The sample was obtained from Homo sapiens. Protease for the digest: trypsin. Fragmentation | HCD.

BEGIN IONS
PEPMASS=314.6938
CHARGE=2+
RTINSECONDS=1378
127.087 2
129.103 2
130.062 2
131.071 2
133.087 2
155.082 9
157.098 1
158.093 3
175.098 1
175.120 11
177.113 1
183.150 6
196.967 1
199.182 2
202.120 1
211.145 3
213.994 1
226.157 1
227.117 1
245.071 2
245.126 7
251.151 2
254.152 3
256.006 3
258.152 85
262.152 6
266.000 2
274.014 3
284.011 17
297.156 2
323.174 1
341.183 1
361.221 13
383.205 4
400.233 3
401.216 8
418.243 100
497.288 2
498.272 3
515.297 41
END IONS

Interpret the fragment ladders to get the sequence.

From precursor m/z 314.6938 and charge 2+, the neutral mass comes to 627.373 Da.

y ions, from the C-terminus, starting at water plus a proton (19.018):
y1 175.120: +156.102 = R
y2 262.152: +87.032 = S
y3 361.221: +99.069 = V
y4 418.243: +57.022 = G
y5 515.297: +97.054 = P
MH+ minus the last y ion: 113.08 = L/I

The peptide matched here is LPGVSR; its mass is calculated as 627.370 Da. Caveat: nothing in these steps tells L from I.

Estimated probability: 99%
Assignments: 127.09 int PG-CO; 129.10 int GV-CO; 155.08 int PG; 157.10 int GV; 158.09 y1-NH3; 175.12 y1; 183.15 a2; 211.15 b2; 245.13 y2-NH3; 254.15 int PGV; 258.15 y5(2+); 262.15 y2; 341.18 int PGVS; 361.22 y3; 400.23 y4-H2O; 401.22 y4-NH3; 418.24 y4; 497.29 y5-H2O; 498.27 y5-NH3; 515.30 y5